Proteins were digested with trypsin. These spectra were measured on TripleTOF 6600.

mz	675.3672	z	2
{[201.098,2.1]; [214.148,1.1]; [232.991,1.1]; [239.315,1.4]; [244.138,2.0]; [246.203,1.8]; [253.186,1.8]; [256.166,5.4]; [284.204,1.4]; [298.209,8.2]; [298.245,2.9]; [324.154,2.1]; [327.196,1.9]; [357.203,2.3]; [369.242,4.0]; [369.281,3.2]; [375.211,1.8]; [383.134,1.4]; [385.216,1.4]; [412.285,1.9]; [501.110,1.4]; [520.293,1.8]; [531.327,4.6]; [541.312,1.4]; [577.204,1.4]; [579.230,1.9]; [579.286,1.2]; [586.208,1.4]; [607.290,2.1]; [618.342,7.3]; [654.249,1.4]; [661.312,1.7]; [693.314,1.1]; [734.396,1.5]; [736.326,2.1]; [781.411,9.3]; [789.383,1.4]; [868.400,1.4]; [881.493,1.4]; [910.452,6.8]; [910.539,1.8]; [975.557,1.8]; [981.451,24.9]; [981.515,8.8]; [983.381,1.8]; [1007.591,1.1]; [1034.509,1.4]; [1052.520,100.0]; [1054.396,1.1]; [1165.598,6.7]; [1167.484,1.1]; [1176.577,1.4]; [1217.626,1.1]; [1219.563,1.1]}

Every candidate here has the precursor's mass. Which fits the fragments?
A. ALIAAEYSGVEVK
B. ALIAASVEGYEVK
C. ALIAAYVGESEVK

(A)
b and y ions with a match: 10 for A, 7 for B and 7 for C.

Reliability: 99%
Assignments: 256.166 -> internal IAA; 298.209 -> b3; 357.203 -> y3-H2O; 369.242 -> b4; 375.211 -> y3; 531.327 -> y5; 618.342 -> y6; 781.411 -> y7; 910.452 -> y8; 981.515 -> y9; 1034.509 -> y10-H2O; 1052.520 -> y10; 1165.598 -> y11